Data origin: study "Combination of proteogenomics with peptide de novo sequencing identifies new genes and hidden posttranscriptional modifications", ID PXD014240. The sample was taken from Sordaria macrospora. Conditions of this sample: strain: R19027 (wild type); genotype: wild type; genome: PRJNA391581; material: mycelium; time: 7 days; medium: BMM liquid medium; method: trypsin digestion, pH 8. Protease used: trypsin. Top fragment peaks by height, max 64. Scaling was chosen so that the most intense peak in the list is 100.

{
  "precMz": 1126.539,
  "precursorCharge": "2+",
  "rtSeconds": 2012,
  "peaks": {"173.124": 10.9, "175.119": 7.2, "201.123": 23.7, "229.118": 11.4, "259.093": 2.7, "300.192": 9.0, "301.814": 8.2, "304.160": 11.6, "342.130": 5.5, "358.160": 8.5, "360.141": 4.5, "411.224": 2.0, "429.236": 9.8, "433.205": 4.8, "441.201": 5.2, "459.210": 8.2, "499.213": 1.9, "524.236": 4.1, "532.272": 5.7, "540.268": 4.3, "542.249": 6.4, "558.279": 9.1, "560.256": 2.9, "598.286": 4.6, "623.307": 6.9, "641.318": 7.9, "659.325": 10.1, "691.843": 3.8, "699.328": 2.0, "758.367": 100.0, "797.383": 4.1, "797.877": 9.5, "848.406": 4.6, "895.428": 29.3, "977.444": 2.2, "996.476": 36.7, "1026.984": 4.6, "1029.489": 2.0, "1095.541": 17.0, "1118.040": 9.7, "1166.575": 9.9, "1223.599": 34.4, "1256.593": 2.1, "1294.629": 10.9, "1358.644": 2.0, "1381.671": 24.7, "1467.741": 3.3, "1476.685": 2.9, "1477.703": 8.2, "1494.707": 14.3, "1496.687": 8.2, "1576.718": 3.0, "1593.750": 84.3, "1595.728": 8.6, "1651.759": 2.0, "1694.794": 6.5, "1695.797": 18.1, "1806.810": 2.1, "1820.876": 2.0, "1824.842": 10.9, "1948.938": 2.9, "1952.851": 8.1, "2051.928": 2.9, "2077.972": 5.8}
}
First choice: TVVEETPDSAGAVTHPEVEER
Certainty: very high
Not ruled out: none found
Modified residues: none
Formula: C94H150N26O38
Matched intensity: 78%
Protein: Uncharacterized protein (SMACR_00628, A0A8S8ZR78)
Organism: Sordaria macrospora
Observed mass: 2251.063 Da
Stretches of unproven order: T1-V2, P16-E17
Interpreted peaks:
* 175.119 = y1
* 201.123 = b2
* 229.118 = internal VE
* 259.093 = internal EE
* 300.192 = b3
* 304.160 = y2
* 342.130 = internal EET-18
* 358.160 = internal VEE
* 360.141 = internal EET
* 411.224 = b4-18
* 429.236 = b4
* 433.205 = y3
* 459.210 = internal VEET
* 499.213 = internal PDSAGA
* 532.272 = y4
* 540.268 = b5-18
* 558.279 = b5
* 641.318 = b6-18
* 659.325 = b6
* 758.367 = y6
* 797.383 = y15^2
* 895.428 = y7
* 996.476 = y8
* 1095.541 = y9
* 1166.575 = y10
* 1223.599 = y11
* 1256.593 = b13
* 1294.629 = y12
* 1381.671 = y13
* 1476.685 = b15-18
* 1494.707 = b15
* 1496.687 = y14
* 1576.718 = y15-17
* 1593.750 = y15
* 1694.794 = y16
* 1806.810 = y17-17
* 2051.928 = y19
* 2077.972 = b20